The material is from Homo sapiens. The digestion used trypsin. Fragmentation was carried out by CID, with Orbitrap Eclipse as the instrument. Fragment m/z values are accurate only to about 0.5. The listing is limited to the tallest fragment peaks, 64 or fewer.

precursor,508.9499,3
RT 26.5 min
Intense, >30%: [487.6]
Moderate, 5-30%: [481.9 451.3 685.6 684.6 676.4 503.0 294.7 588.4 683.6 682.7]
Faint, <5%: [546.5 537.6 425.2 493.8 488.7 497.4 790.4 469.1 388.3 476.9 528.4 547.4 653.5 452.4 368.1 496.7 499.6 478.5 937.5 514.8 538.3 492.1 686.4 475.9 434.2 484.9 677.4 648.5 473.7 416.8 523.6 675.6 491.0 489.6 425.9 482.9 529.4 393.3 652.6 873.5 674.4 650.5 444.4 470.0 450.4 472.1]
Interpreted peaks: y1 +K(+304.21) = 451.3, y2 +H = 588.4, y2²⁺ = 294.7, y4²⁺ +NM(+15.99) = 425.2, y6²⁺ +LE = 546.5, b2 +(+304.21)-EL = 547.4, b3 +E = 676.4, b4 +N = 790.4, y1 isotope = 452.4, b3 isotope = 677.4
Best candidate: (+304.21)-ELENM(+15.99)HK(+304.21)
Reliability: near certain
Close rivals: none
Chemical formula: C53[13C]14H111N13[15N]4O20S | Calculated monoisotopic mass: 1523.8263 Da | Precursor error: +1.0 ppm | Intensity explained: 17% | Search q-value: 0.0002 | Species: Homo sapiens | Observed mass: 1523.828 Da